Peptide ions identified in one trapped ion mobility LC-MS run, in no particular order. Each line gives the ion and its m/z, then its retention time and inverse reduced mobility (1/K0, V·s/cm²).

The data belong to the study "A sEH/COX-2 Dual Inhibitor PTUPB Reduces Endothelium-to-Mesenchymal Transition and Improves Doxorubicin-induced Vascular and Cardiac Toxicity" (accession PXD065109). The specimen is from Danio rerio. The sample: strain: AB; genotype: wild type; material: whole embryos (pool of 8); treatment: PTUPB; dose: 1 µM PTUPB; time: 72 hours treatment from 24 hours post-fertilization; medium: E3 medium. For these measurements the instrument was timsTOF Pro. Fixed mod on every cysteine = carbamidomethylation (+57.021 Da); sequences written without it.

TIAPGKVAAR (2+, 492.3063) RT 21.2 min; 1/K0 = 0.849
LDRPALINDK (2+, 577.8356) RT 27.6 min; 1/K0 = 0.884
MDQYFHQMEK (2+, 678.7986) RT 28.2 min; 1/K0 = 0.941
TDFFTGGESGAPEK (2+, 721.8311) RT 51.7 min; 1/K0 = 0.932
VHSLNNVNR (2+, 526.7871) RT 18.6 min; 1/K0 = 0.802
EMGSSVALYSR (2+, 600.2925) RT 51.1 min; 1/K0 = 0.877
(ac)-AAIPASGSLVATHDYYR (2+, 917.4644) RT 58.2 min; 1/K0 = 1.214
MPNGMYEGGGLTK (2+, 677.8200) RT 50.7 min; 1/K0 = 0.926
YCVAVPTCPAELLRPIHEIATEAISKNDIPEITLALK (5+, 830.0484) RT 69.2 min; 1/K0 = 1.027
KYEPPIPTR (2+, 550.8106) RT 26.8 min; 1/K0 = 0.834
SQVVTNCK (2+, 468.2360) RT 15.8 min; 1/K0 = 0.766
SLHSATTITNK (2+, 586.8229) RT 20.5 min; 1/K0 = 0.875
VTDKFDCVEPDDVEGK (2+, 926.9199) RT 57.9 min; 1/K0 = 1.069
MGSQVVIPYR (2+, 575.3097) RT 56.3 min; 1/K0 = 0.850
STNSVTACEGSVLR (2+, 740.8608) RT 45.1 min; 1/K0 = 0.960
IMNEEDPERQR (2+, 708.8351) RT 20.6 min; 1/K0 = 0.973
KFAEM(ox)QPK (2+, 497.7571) RT 17.7 min; 1/K0 = 0.824
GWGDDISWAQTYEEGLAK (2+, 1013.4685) RT 65.0 min; 1/K0 = 1.143
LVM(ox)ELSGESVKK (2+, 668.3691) RT 25.2 min; 1/K0 = 0.926
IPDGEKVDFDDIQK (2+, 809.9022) RT 61.8 min; 1/K0 = 1.008
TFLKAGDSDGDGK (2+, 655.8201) RT 22.7 min; 1/K0 = 0.938
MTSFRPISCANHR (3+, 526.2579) RT 25.9 min; 1/K0 = 0.800
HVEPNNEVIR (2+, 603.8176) RT 22.3 min; 1/K0 = 0.880
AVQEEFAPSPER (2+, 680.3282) RT 44.5 min; 1/K0 = 0.909
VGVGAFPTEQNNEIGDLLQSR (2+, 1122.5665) RT 64.9 min; 1/K0 = 1.186
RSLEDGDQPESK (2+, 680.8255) RT 18.2 min; 1/K0 = 0.897